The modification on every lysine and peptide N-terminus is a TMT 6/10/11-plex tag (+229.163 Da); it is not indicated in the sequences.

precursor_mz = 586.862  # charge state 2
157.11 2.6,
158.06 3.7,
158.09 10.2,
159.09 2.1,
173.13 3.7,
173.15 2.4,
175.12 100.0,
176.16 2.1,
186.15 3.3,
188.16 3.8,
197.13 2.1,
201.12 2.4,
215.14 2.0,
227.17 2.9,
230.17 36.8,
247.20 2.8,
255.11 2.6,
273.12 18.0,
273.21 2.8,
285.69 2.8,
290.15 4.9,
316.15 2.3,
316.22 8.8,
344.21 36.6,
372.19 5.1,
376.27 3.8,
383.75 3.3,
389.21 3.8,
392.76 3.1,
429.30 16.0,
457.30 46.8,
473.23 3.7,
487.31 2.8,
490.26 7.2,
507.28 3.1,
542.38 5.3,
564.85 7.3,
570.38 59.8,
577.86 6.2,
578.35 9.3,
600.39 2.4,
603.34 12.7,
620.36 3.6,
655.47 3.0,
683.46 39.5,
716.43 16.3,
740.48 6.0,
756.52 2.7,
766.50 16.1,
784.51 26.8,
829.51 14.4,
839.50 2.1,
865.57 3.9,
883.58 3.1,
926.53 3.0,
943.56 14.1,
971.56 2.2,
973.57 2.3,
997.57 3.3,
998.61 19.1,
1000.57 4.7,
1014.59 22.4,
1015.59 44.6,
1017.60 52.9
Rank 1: NLLLTVDR, probability 0.99
Modifications: only the fixed ones | Bond coverage: 7 of 7 | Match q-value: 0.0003 | Observed mass: 1171.709 Da
Peak annotations: y1 (175.12) | y2 (290.15) | y3 (389.21) | y4 (490.26) | y5 (603.34) | y6 (716.43) | y7 (829.51) | b1 (344.21) | b2 (457.30) | b3 (570.38) | b4 (683.46) | b5 (784.51) | b6 (883.58) | b7 (998.61) | y1-H2O (157.11) | y1-NH3 (158.09) | y2-NH3 (273.12) | y3-NH3 (372.19) | y4-NH3 (473.23) | b5-H2O (766.50) | b6-H2O (865.57) | a1 (316.22) | a2 (429.30) | a3 (542.38) | a4 (655.47) | a5 (756.52) | precursor-H2O(2+) (577.86) | precursor-NH3(2+) (578.35) | internal TV-CO (173.13) | internal LT-H2O (197.13) | internal TV (201.12) | internal LT (215.14) | internal LL (227.17) | internal TVD (316.15) | whole tag (230.17)

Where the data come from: The sample was prepared from Drosophila melanogaster. Digestion: trypsin. Spectra from Orbitrap Fusion, fragmentation method HCD.